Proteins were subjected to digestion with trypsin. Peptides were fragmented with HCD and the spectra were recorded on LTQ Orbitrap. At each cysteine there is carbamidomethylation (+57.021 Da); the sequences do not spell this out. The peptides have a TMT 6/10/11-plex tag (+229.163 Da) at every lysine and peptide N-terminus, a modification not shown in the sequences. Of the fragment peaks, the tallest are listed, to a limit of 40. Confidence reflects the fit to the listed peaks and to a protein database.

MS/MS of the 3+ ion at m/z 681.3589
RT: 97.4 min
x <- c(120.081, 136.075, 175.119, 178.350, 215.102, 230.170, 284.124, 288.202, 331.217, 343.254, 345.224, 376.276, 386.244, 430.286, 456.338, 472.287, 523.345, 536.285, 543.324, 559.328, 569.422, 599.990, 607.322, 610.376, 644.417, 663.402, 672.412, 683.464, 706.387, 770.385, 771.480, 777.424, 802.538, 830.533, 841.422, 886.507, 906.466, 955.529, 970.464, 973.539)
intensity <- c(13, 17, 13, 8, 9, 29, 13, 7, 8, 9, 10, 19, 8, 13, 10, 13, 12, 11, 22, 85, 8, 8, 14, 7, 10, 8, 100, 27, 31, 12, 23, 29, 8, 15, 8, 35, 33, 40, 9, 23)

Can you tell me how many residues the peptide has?
Number of residues: 16.

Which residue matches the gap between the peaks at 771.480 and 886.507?
The residue matching the gap of 115.027 is aspartate (D), residue mass 115.027.

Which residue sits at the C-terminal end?
It is arginine (R).

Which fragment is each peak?
136.075 = immonium Y, 175.119 = y1, 215.102 = int(VD), 230.170 = tag ion, 288.202 = y2, 331.217 = b1, 430.286 = b2, 472.287 = y4-CH4SO, 536.285 = y4, 543.324 = y5-CH4SO, 559.328 = b3, 607.322 = y5, 644.417 = a4, 672.412 = b4, 706.387 = y6-CH4SO, 770.385 = y6, 771.480 = b5, 777.424 = y7-CH4SO, 841.422 = y7, 886.507 = b6, 906.466 = y8-CH4SO, 955.529 = b7-H2O, 970.464 = y8, 973.539 = b7

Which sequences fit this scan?
TVEIVDSVEAYATM[Oxidation]LR
Probability: 0.99

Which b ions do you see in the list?
b1, b2, b3, b4, b5, b6 and b7.